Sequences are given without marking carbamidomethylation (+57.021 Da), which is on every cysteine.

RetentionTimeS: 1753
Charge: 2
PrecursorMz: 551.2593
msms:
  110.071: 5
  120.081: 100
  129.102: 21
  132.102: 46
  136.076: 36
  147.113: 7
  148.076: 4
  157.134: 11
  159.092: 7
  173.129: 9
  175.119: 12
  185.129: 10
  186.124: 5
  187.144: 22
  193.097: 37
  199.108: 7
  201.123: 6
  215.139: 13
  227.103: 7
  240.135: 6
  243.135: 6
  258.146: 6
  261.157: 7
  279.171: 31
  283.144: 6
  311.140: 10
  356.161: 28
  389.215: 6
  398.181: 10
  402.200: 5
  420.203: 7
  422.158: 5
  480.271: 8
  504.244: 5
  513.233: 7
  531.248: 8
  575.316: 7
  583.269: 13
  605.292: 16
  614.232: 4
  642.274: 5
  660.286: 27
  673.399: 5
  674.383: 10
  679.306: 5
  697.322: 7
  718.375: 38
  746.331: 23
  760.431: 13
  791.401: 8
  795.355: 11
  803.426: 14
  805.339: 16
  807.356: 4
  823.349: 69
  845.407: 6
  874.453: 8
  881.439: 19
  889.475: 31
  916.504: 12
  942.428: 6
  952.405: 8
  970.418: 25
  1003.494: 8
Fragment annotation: 120.081: Imm-F, 132.102: y(1), 136.076: Imm-Y, 240.135: EK-H2O internal, 258.146: EK internal, 279.171: y(2), 283.144: YF-CO internal, 311.140: YF internal, 402.200: b(4), 422.158: EEY internal, 513.233: b(5)-H2O, 531.248: b(5), 642.274: b(6)-H2O, 660.286: b(6), 795.355: a(7), 805.339: b(7)-H2O, 823.349: b(7), 942.428: a(8), 952.405: b(8)-H2O, 970.418: b(8)
Best hit: GSEKEEYFI - 0.99
Modified residues: none; Formula: C50H72N10O18; Calculated mass: 1100.5026 Da; Mass error: +1.3 ppm; Explained intensity: 46%; Cleavages seen: 5 of 8; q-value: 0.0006; Protein's organism: Homo sapiens; Precursor neutral mass: 1100.504 Da

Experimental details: Species: Homo sapiens. Conditions of this sample: strain: HEK-293T; material: cells; genotype: Flag-CDK4 overexpression; treatment: anti-Flag immunoprecipitation; time: 48 h after transfection; extract: Flag M2-agarose pull-down, SDS-PAGE. Digestion was done with trypsin. The fragmentation method was HCD, and the measurements were made on Orbitrap Fusion Lumos.